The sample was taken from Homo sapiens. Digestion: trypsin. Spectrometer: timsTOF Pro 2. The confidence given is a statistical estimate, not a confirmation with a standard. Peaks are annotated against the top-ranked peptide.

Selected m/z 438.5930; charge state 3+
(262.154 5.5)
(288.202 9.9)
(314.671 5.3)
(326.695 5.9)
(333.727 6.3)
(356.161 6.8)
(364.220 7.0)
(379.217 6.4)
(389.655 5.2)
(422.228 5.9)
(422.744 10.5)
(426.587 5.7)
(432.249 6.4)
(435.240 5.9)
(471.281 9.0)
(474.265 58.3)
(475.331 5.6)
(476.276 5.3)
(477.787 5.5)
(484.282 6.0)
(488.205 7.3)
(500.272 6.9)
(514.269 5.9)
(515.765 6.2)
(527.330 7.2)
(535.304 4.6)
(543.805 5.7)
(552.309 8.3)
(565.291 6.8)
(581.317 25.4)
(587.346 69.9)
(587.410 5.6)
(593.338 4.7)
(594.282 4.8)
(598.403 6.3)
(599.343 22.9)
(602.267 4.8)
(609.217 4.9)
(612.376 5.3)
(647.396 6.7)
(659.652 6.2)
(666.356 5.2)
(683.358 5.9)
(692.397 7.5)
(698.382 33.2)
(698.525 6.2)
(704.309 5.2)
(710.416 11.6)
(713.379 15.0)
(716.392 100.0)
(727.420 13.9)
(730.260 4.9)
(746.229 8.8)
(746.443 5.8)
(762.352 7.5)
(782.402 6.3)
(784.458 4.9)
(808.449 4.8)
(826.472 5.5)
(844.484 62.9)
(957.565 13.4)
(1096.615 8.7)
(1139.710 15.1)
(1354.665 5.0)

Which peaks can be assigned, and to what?
288.202	y2+ +LR
474.265	y4+ +GE
587.346	y5+ +L
716.392	y6+ +E
844.484	y7+ +K
422.744	y7++
957.565	y8+ +I
543.805	y9++ +E
593.338	y10++ +V
727.420	b6+
364.220	b6++
698.382	y6-H2O+
826.472	y7-H2O+
535.304	y9-NH3++
710.416	b6-NH3+
500.272	int. EIKE

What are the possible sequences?
KVEIKELGELR
Certainty: 0.99
Other possibilities: none found

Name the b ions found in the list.
b6.

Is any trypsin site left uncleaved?
Missed cleavages: 2; C-terminal to K1 and K5.

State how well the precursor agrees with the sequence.
Calculation gives m/z 438.5978, hence an error of -10.9 ppm.

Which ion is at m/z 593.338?
The ion at m/z 593.338 is y10++, corresponding to the last 10 residues (VEIKELGELR), charge 2+.